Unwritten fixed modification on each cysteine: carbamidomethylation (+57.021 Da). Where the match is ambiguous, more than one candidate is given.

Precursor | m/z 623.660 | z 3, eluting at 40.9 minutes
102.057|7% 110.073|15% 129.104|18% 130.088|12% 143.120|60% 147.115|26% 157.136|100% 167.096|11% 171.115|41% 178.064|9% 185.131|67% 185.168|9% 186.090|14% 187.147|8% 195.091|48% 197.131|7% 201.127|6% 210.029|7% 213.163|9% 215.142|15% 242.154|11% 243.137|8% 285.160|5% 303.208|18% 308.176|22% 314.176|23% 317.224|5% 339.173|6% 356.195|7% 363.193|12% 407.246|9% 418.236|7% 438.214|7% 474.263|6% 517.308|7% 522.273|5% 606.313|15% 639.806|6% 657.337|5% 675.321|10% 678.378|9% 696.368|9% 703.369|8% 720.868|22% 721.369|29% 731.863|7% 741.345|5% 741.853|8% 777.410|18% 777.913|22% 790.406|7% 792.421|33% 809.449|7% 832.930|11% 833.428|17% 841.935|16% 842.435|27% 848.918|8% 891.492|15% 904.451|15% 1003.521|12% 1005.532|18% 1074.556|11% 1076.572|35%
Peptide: GHIVLAGCN[Deamidated]HIYSEGLK [probable]
Modifications: deamidation on N9 | Chemical formula: C82H129N23O25S | Theoretical neutral mass: 1867.9251 Da | Bonds covered: 9 of 16 | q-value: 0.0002 | Organism: Brochothrix thermosphacta | Measured neutral mass: 1867.958 Da
Fragment annotation: 147.115 y1, 317.224 y3, 696.368 y6, 809.449 y7, 639.806 y11²⁺, 675.321 y12²⁺, 731.863 y13²⁺, 195.091 b2, 308.176 b3, 407.246 b4, 129.104 y1-H2O, 130.088 y1-NH3, 792.421 y7-NH3, 522.273 y9-H2O²⁺, 167.096 a2, 242.154 internal-LAG, 102.057 imm E, 110.073 imm H

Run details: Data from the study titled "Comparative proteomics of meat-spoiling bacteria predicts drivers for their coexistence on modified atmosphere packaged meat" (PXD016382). Conditions of this sample: material: bacterial cells; medium: meat simulation medium; time: exponential growth phase. The proteins underwent trypsin digestion. The spectra come from Q Exactive HF-X, and fragmentation was by HCD.